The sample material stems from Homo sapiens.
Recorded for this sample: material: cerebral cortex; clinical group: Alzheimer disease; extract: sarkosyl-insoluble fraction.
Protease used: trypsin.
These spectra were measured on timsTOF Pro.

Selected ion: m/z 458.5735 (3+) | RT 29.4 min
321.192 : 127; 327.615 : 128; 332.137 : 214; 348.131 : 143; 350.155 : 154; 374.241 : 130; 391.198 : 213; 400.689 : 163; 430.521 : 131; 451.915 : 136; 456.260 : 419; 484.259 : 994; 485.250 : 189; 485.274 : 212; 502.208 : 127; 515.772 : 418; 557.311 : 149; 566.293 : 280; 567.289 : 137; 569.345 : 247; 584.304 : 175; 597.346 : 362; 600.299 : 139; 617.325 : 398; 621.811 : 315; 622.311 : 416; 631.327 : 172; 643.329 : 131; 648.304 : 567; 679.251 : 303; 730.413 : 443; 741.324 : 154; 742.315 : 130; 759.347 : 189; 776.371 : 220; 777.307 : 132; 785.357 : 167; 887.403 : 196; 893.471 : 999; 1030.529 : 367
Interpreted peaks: 374.241 y(3), 617.325 y(5), 730.413 y(6), 893.471 y(7), 1030.529 y(8), 515.772 y(8)++, 566.293 y(9)++, 485.274 y(4)-H2O, 600.299 y(5)-NH3, 621.811 y(10)-H2O++, 622.311 y(10)-NH3++, 391.198 int(YLN)
Plausible peptides:
1. IETHYLNEQVK (secure)
Mods: none
Chemical formula: C61H96N16O20
Intensity explained: 41%
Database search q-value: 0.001
From protein: Ferritin heavy chain (FTH1, P02794)
Position in protein: 134-144